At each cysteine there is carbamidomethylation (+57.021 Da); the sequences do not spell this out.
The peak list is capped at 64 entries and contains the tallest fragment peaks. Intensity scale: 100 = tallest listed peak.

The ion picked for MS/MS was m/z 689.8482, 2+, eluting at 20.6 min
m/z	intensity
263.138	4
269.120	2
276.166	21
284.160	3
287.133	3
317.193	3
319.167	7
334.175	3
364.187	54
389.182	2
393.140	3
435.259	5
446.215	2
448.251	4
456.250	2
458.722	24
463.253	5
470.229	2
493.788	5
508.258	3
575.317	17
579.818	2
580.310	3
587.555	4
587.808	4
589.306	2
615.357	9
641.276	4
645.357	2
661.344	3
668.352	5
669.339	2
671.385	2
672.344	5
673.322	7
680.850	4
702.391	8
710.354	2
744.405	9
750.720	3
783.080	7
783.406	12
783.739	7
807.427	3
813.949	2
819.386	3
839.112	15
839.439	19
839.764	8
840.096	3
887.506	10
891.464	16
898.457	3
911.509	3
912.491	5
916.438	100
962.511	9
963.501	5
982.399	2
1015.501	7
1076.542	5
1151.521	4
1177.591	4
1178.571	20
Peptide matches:
1. TVYVPEN(deam)AIDTR	98%
Elemental formula: C60H95N15O22 | Precursor mass error: +3.1 ppm | Cleavages seen: 6 of 11 | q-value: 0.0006 | Protein: Glycosyl transferase, group 1 (MXAN_7441, Q1CVM7) | Taxon: Myxococcus xanthus | Precursor neutral mass: 1377.682 Da
Fragment matches: int. VY at 263.14, y2 at 276.17, b3 at 364.19, a4 at 435.26, y8^2 at 458.72, b4 at 463.25, y9^2 at 508.26, y5 at 575.32, int. PEN(deam)AID at 641.28, y6-NH3 at 673.32, precursor-H2O^2 at 680.85, y7 at 819.39, y8 at 916.44, y9 at 1015.50, y10 at 1178.57

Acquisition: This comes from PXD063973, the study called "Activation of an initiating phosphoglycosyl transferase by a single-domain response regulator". Taxon: Myxococcus xanthus DK 1622. Recorded for this sample: strain: DK1622 background; material: cells. Protease for the digest: trypsin. How were the spectra acquired? On Orbitrap Exploris 480, using HCD.